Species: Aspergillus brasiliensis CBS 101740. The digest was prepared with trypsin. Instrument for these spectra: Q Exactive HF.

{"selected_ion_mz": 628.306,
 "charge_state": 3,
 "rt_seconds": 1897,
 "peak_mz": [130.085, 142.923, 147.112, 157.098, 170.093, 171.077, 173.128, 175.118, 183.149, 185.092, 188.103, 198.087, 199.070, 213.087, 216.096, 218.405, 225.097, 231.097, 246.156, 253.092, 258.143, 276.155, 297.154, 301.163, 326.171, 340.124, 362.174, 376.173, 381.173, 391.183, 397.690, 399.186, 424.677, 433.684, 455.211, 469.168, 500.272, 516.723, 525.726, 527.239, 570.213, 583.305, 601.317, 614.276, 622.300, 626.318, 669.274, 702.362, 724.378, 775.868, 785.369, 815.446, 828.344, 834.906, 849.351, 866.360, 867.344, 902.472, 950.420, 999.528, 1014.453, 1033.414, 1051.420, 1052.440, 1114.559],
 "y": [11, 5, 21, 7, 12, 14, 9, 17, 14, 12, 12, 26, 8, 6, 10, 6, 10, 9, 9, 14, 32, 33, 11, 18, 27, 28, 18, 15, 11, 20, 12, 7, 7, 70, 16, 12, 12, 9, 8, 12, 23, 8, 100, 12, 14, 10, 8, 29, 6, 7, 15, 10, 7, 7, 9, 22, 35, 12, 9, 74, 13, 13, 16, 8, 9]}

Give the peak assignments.
| m/z | ion |
|---|---|
| 147.112 | y1 |
| 276.155 | y2 |
| 391.183 | y3 |
| 601.317 | y5 |
| 301.163 | y5(2+) |
| 702.362 | y6 |
| 815.446 | y7 |
| 902.472 | y8 |
| 999.528 | y9 |
| 500.272 | y9(2+) |
| 1114.559 | y10 |
| 626.318 | y11(2+) |
| 216.096 | b2 |
| 130.085 | y1-NH3 |
| 258.143 | y2-H2O |
| 583.305 | y5-H2O |
| 775.868 | y14-H2O(2+) |
| 198.087 | b2-H2O |
| 199.070 | b2-NH3 |
| 297.154 | b3-H2O |
| 399.186 | b4-NH3 |
| 527.239 | b5-H2O |
| 614.276 | b6-H2O |
| 376.173 | b7-H2O(2+) |
| 866.360 | b8-H2O |
| 867.344 | b8-NH3 |
| 433.684 | b8-H2O(2+) |
| 1051.420 | b10-NH3 |
| 525.726 | b10-H2O(2+) |
| 188.103 | a2 |
| 622.300 | p-H2O(3+) |
| 157.098 | internal PS-CO |
| 185.092 | internal PS |
| 213.087 | internal DP |
| 225.097 | internal SH |
| 231.097 | internal TE |
| 253.092 | internal HD |
| 326.171 | internal PLD |
| 340.124 | internal SHD |
| 455.211 | internal PLDE |
| 469.168 | internal ESHD |

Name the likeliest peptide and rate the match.
QSVTESHDPSLTPLDEK
ID confidence: 99%

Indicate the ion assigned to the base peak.
m/z 601.317 is identified as y5, representing the last 5 residues (PLDEK), charge 1+.

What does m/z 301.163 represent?
The annotation at m/z 301.163 is y5(2+), which stands for the last 5 residues (PLDEK), charge 2+.

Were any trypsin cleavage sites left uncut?
Zero missed sites.